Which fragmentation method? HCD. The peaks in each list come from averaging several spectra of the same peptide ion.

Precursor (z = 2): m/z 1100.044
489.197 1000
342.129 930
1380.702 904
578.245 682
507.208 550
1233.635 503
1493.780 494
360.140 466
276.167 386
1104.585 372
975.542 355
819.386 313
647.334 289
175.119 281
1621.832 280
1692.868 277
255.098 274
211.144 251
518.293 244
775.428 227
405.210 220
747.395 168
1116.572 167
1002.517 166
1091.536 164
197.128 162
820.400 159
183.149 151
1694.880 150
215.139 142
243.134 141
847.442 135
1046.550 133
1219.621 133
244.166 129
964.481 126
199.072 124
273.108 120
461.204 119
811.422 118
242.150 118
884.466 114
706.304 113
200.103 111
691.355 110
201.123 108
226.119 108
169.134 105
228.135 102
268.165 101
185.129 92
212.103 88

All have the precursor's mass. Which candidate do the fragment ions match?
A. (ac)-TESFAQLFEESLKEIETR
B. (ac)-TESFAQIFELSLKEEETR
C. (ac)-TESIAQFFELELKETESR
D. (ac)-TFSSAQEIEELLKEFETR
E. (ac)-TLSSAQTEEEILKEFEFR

Best fit: A
Tally of matched b and y ions: 21 for A, 17 for B, 7 for C, 4 for D and 1 for E.

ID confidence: 0.99
What each peak is: 175.119: y1, 200.103: int(AQ), 201.123: int(SL), 215.139: int(EI-CO), 242.150: int(QL), 243.134: int(EI), 255.098: b2-H2O, 273.108: b2, 276.167: y2, 342.129: b3-H2O, 360.140: b3, 405.210: y3, 489.197: b4-H2O, 507.208: b4, 518.293: y4, 578.245: b5, 647.334: y5, 706.304: b6, 747.395: y12++, 775.428: y6, 811.422: y13++, 819.386: b7, 820.400: b7 M+1, 975.542: y8, 1091.536: p-NH3++, 1104.585: y9, 1233.635: y10, 1380.702: y11, 1493.780: y12, 1621.832: y13, 1692.868: y14